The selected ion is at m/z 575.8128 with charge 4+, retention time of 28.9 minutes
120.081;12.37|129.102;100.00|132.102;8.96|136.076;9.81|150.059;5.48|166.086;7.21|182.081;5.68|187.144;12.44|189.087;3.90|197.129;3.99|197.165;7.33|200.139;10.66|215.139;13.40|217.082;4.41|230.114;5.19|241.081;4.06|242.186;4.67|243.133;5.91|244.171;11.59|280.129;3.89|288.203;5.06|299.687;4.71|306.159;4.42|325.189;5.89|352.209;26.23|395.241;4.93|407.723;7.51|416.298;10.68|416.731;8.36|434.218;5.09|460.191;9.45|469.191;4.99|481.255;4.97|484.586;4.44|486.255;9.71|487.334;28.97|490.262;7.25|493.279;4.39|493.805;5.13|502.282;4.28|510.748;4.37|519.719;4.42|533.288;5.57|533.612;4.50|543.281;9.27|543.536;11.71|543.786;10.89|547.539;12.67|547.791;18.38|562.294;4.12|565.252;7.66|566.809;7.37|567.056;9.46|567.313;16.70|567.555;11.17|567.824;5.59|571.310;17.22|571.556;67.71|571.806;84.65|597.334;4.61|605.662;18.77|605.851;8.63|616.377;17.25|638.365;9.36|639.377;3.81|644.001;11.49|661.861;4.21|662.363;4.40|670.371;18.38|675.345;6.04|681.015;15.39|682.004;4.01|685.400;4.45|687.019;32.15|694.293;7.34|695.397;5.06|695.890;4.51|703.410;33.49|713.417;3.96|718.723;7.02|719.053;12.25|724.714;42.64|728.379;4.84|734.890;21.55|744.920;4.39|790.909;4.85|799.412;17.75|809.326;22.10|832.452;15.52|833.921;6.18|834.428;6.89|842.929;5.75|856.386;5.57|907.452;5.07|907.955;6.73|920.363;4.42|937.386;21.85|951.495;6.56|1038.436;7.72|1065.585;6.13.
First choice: KLEDKQRLAQEEESEAKRL
Assignment confidence: secure
Elemental formula: C96H166N30O35
Precursor error: +3.9 ppm
Matched intensity: 55%
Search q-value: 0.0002
Species: Homo sapiens
Residues the ladder does not order: K5-Q10
Assigned peaks: 571.806 [p-17^4+ isotope], 571.556 [p-17^4+], 724.714 [y18^3+], 703.410 [y6], 687.019 [y17^3+], 487.334 [y4], 352.209 [y6^2+], 734.890 [b12^2+], 605.662 [y15^3+], 670.371 [b11^2+], 799.412 [b13^2+], 616.377 [y5], 571.310 [p-18^4+], 832.452 [y7], 215.139 [int LE-28], 244.171 [y4^2+], 644.001 [y16^3+], 543.786 [y18^4+], 416.298 [y3], 200.139 [y3-17^2+], 486.255 [b4], 132.102 [y1], 605.851 [b10^2+], 416.731 [y7^2+], 407.723 [y7-18^2+], 490.262 [b12^3+], 834.428 [b14-18^2+ isotope], 907.955 [b15^2+ isotope], 833.921 [b14-18^2+], 243.133 [int LE], 842.929 [b14^2+], 907.452 [b15^2+], 288.203 [y2], 481.255 [y8^2+], 299.687 [y5-18^2+], 242.186 [b2], 685.400 [y6-18], 217.082 [int ES], 662.363 [b11-17^2+ isotope], 661.861 [b11-17^2+], 562.294 [b14^3+], 189.087 [int ES-28]

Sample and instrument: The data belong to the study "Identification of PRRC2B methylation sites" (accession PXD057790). The sample was obtained from Homo sapiens. Recorded for this sample: strain: HEK 293T; extract: chymotrypsin digest. Digested with chymotrypsin. Fragmentation was carried out by HCD, with Q Exactive as the instrument.